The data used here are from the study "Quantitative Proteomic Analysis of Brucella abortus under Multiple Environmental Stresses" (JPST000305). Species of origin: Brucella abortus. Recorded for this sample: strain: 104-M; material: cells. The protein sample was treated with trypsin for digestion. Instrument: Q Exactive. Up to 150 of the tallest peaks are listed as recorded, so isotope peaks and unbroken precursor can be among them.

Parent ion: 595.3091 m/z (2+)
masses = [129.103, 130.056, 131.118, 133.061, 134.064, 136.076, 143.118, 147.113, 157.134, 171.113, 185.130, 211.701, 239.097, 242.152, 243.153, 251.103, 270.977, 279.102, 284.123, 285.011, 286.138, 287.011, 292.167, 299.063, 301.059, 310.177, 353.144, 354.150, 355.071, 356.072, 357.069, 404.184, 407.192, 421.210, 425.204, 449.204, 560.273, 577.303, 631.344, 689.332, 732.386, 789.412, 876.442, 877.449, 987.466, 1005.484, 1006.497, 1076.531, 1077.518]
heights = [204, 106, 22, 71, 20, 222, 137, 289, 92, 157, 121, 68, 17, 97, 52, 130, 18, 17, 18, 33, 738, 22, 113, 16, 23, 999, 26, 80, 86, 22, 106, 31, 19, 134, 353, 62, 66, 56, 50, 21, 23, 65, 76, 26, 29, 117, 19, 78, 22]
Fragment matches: 147.113 is y1 +K, 631.344 is y6, 732.386 is y7 +T, 789.412 is y8 +G, 876.442 is y9 +S, 1005.484 is y10 +E, 1076.531 is y11 +A, 185.130 is b2 +IA, 129.103 is y1-18, 987.466 is y10-18, 157.134 is a2, 877.449 is y9 iso1
Sequence: IAESGTGDQALK 0.99
Monoisotopic mass: 1188.5986 Da
Precursor error: +4.2 ppm
Cleavages seen: 7 of 11
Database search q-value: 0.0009
From protein: Probable branched-chain-amino-acid aminotransferase (BruAb2_0079, Q57A04)
Organism: Brucella abortus
Precursor neutral mass: 1188.604 Da
Order not fixed by the main ion series: G7-L11